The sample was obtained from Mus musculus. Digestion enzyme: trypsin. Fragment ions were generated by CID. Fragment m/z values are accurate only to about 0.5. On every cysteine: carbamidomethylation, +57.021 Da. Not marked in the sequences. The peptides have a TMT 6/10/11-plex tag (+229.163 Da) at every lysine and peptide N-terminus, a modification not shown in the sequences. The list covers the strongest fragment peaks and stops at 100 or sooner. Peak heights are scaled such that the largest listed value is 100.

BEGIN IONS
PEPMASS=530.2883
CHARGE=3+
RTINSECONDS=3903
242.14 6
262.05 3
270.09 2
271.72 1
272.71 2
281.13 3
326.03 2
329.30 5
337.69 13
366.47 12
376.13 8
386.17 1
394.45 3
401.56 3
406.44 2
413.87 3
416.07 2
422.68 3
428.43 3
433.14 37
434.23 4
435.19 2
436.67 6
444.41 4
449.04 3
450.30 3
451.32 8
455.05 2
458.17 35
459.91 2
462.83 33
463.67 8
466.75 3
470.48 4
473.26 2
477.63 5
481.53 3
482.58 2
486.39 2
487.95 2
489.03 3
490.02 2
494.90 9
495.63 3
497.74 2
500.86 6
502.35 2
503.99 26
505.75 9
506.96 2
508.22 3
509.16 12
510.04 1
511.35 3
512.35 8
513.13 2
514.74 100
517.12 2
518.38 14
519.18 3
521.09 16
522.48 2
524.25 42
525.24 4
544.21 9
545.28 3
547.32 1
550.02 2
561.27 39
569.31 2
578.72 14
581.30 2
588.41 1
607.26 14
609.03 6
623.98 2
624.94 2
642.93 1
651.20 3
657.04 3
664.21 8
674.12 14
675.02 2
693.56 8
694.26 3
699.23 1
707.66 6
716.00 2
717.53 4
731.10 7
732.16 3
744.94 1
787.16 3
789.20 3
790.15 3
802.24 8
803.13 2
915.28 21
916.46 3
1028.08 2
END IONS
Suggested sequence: EVATDGLLQGNSR (very high)
Modifications: only the fixed ones
Precursor mass error: +0.7 ppm
Share of listed intensity explained: 52%
Bond coverage: 7 of 12
From protein: FK506-binding protein 15 (Fkbp15, Q6P9Q6)
Organism: Mus musculus
Precursor neutral mass: 1587.843 Da
Stretches of unproven order: E1-D5, S12-R13
Assigned peaks: {"262.05": "y2 +SR", "376.13": "y3 +N", "433.14": "y4 +G", "561.27": "y5 +Q", "674.12": "y6 +L", "337.69": "y6++", "422.68": "y8++ +GL", "802.24": "b6", "915.28": "b7 +L", "514.74": "b8++ +L", "578.72": "b9++ +Q", "664.21": "b11++ +GN", "544.21": "y5-NH3", "505.75": "b8-H2O++", "458.17": "b2 or b7++", "524.25": "prec-H2O+++", "434.23": "y4 13C", "545.28": "y5-NH3 13C", "675.02": "y6 13C", "803.13": "b6 13C", "916.46": "b7 13C"}